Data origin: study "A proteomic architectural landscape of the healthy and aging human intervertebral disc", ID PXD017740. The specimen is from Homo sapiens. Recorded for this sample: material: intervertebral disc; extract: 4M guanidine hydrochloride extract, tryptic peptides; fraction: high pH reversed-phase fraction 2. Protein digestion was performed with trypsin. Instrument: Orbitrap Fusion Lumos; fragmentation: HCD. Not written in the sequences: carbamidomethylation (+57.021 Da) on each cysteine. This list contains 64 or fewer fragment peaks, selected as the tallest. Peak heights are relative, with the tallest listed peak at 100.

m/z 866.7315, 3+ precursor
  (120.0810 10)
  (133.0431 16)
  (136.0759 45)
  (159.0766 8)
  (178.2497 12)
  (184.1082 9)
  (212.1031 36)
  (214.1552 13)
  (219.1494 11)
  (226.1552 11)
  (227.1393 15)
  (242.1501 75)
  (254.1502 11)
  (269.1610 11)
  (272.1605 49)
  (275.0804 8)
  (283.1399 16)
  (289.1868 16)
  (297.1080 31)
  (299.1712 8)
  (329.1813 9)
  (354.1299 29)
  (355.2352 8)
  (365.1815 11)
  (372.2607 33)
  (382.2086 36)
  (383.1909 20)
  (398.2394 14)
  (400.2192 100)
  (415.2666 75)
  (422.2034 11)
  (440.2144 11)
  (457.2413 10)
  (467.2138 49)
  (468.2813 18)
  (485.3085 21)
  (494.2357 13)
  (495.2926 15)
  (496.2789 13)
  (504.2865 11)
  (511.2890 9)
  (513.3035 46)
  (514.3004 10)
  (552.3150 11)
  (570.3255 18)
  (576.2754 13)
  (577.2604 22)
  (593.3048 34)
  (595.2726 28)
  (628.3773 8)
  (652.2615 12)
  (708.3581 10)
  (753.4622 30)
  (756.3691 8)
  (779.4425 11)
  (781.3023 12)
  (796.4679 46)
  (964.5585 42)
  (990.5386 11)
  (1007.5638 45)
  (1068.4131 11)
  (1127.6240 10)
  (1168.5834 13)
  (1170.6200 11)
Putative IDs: {"VFCNMETGETCVYPNPANVPK[Carbamyl]K": 0.35, "anything else": 0.65}
Measured neutral mass: 2597.173 Da
Matched peaks:
ion	m/z
y3	415.2666
y5	628.3773
y7	796.4679
y9	1007.5638
y9(2+)	504.2865
y10	1170.6200
b5	652.2615
b6	781.3023
b9	1068.4131
y3-17	398.2394
y7-17	779.4425
y9-17	990.5386
a2	219.1494
NPA internal	283.1399
PANV internal	382.2086
PNPAN internal	494.2357
PNPANV internal	593.3048
immonium F	120.0810
immonium C(cam)	133.0431
immonium Y	136.0759